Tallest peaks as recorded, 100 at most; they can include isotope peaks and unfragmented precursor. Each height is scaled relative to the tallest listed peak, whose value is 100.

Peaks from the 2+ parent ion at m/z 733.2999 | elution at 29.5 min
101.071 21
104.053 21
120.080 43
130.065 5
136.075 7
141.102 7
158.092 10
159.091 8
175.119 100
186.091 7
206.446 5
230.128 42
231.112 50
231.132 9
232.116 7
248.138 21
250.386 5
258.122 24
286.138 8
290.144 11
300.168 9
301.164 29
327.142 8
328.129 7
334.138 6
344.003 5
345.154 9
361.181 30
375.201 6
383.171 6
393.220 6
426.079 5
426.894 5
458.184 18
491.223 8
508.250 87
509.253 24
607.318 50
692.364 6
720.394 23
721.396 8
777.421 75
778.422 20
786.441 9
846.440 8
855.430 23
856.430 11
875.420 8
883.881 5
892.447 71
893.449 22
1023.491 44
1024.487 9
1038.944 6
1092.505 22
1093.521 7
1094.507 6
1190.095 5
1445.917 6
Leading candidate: none found
Neutral mass: 1464.585 Da

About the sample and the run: Digestion of the proteins employed trypsin. Ion dissociation was performed by HCD.